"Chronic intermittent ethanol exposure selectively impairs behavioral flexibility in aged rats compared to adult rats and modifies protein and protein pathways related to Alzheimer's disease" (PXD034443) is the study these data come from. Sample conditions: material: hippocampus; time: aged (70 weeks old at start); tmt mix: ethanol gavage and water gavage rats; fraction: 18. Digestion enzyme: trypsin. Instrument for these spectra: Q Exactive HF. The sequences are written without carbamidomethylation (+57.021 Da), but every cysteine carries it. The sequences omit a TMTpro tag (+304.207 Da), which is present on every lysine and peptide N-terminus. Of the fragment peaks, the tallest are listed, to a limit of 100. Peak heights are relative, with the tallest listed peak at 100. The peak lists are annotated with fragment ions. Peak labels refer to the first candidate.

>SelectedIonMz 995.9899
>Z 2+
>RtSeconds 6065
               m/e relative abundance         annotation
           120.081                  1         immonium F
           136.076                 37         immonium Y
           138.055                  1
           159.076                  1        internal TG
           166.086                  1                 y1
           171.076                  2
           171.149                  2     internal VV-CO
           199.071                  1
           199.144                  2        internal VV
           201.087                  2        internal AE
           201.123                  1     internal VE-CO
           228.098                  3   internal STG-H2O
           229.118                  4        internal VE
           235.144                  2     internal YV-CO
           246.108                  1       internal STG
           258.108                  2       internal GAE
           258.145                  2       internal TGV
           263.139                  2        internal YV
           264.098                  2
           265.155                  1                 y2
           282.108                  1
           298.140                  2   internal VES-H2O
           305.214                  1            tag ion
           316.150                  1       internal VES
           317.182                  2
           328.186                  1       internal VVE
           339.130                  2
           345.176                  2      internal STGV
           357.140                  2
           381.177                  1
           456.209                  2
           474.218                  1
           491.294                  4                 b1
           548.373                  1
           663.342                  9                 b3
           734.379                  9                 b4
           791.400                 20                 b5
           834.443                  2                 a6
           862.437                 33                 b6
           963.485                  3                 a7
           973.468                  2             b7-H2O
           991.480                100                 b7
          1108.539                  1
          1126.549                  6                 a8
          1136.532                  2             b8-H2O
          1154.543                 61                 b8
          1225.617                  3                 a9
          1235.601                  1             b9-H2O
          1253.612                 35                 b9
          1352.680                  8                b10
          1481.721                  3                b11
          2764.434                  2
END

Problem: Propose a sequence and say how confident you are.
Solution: WGDAGAEYVVESTGVF, very strong

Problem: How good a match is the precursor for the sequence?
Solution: theoretical_mz=995.9895; error=+0.4 ppm.

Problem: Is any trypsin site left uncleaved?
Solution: Count: 0.